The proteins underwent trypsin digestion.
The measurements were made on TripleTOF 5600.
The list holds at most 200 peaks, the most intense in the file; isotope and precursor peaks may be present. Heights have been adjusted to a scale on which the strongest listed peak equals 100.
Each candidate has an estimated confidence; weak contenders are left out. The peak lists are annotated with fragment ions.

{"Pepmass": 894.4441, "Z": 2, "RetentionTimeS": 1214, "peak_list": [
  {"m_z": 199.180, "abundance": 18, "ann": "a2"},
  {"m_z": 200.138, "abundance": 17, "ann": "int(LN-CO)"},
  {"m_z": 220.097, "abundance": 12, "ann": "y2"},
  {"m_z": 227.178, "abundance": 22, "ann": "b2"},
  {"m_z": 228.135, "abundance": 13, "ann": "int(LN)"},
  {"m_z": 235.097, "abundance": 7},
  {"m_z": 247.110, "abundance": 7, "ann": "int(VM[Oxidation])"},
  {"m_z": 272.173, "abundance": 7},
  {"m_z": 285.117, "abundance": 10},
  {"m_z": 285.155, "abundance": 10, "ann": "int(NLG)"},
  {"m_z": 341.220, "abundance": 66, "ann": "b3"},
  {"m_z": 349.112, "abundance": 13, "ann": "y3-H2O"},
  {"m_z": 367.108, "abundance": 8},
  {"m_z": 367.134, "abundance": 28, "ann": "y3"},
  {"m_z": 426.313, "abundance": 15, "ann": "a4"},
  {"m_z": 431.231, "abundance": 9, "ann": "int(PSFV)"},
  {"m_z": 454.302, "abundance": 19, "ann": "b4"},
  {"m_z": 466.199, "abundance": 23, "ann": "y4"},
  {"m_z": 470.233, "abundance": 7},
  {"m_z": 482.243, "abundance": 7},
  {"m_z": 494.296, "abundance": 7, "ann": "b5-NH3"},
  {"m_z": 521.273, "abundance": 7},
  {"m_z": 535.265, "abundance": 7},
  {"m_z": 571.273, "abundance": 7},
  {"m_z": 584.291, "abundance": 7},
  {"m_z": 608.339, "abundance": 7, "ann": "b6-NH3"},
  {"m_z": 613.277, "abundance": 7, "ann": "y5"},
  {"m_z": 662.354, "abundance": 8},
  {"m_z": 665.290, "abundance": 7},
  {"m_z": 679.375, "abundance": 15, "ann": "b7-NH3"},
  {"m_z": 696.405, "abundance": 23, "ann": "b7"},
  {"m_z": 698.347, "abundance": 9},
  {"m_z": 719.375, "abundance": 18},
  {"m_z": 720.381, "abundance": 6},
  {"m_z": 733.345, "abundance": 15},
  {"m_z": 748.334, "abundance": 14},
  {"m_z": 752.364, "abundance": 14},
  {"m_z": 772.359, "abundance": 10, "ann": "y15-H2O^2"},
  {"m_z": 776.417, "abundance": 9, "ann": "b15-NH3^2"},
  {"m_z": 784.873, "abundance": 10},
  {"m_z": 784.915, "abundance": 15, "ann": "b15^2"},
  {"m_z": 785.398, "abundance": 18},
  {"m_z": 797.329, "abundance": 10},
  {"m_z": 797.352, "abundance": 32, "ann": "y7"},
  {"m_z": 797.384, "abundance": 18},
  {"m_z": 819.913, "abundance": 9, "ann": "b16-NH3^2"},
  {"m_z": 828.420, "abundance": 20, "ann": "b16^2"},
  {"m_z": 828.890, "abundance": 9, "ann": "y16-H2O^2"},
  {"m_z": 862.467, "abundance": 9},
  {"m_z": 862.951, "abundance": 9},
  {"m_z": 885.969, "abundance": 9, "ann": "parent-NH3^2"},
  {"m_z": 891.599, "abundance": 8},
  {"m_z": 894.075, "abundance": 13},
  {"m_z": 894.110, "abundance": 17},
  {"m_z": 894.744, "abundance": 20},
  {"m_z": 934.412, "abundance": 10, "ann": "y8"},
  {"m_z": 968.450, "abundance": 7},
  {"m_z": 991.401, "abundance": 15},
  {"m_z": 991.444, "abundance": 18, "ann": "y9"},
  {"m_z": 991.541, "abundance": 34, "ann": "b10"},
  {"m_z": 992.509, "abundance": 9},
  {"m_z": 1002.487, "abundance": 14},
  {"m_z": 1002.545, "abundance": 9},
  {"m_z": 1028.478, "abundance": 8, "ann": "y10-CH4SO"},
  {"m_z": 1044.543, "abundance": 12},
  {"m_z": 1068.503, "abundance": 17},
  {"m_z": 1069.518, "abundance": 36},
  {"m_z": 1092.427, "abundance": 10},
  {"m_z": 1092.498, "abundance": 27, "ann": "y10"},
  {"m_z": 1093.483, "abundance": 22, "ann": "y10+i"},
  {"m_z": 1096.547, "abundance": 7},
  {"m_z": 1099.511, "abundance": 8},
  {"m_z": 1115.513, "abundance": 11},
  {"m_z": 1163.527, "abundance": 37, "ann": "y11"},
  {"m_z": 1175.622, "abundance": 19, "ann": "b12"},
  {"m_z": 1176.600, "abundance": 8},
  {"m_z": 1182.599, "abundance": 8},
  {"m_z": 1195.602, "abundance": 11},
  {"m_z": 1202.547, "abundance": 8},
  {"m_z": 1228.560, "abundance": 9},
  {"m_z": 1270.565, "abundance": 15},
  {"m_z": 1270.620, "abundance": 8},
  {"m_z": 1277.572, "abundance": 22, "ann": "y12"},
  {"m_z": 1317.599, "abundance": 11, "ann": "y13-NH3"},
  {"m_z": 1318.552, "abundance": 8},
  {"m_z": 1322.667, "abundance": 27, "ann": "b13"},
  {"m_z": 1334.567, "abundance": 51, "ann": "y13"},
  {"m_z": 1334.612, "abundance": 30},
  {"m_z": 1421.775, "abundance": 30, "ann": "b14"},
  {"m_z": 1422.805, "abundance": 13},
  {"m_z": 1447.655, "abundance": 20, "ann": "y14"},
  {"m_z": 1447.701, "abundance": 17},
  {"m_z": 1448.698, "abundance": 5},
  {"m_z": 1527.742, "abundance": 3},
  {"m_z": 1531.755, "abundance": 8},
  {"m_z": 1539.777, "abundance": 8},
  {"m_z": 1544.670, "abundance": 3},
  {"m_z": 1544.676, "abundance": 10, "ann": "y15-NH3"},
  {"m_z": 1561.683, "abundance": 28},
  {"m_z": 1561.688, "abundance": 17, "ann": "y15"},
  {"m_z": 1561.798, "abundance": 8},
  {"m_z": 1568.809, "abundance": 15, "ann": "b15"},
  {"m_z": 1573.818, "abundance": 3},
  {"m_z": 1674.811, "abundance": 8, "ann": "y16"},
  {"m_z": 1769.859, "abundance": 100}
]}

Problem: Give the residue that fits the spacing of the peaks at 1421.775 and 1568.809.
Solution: Taking the difference yields 147.034, in agreement with methionine (M) with oxidation, residue mass 147.035.

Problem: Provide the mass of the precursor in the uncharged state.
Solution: Subtract 1.00728 from the m/z and multiply the result by 2: 1786.874 Da.

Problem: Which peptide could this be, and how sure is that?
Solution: LLNLGNATGHPSFVM[Oxidation]SN (confident, 99%)

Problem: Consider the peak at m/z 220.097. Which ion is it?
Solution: The identity of the m/z 220.097 peak is y2: the last 2 residues (SN), charge 1+.

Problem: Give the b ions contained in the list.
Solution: b2, b3, b4, b7, b10, b12, b13, b14, b15 and b16.

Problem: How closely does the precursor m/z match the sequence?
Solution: A theoretical m/z of 894.4409 puts the error at +3.6 ppm.

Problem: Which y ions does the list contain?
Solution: y2, y3, y4, y5, y7, y8, y9, y10, y11, y12, y13, y14, y15 and y16.